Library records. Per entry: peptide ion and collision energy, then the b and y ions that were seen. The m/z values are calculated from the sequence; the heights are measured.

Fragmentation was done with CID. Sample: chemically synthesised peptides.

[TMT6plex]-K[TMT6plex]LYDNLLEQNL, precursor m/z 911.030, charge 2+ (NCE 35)
374.203 1 y(3)
546.826 5 b(5)^2+
587.428 4 b(1)
603.368 14 b(6)^2+
659.910 20 b(7)^2+
700.512 3 b(2)
724.432 31 b(8)^2+
788.461 45 b(9)^2+
843.457 3 y(7)
845.482 100 b(10)^2+
863.576 4 b(3)
978.602 22 b(4)
1092.645 3 b(5)
1205.729 9 b(6)
1318.813 15 b(7)
1447.856 13 b(8)
1575.915 2 b(9)

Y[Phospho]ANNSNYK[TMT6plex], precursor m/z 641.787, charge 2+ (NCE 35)
315.074 15 b(2)
370.711 1 y(4)^2+
376.276 100 y(1)
429.117 11 b(3)
484.754 53 y(6)^2+
520.272 10 y(7)^2+
539.339 76 y(2)
543.160 36 b(4)
630.192 45 b(5)
653.382 52 y(3)
740.414 57 y(4)
744.235 15 b(6)
854.457 34 y(5)
907.298 36 b(7)
968.500 8 y(6)
1039.537 4 y(7)

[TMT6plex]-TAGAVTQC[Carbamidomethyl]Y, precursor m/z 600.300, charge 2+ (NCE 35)
331.218 4 b(1)
342.112 70 y(2)
402.255 7 b(2)
459.276 4 b(3)
470.170 22 y(3)
530.314 17 b(4)
571.218 67 y(4)
629.382 100 b(5)
670.286 13 y(5)
730.430 39 b(6)
798.345 4 y(7)
858.488 100 b(7)
869.382 7 y(8)
1018.519 7 b(8)

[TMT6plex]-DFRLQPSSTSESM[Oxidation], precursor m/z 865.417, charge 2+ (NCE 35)
345.197 50 b(1)
674.857 10 b(10)^2+
739.378 100 b(11)^2+
761.451 10 b(4)
782.894 60 b(12)^2+
841.324 40 y(8)
889.509 60 b(5)
1385.637 40 y(12)

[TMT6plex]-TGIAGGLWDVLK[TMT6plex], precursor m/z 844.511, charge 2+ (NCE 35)
331.218 7 b(1)
376.276 33 y(1)
388.239 19 b(2)
489.360 22 y(2)
501.323 33 b(3)
572.361 24 b(4)
588.428 80 y(3)
629.382 11 b(5)
686.403 20 b(6)
703.455 21 y(4)
799.488 30 b(7)
889.534 28 y(5)
985.567 15 b(8)
1002.619 10 y(6)
1059.640 15 y(7)
1100.594 100 b(9)
1116.661 41 y(8)
1187.699 43 y(9)
1199.662 23 b(10)
1300.783 5 y(10)
1312.746 24 b(11)
1357.804 14 y(11)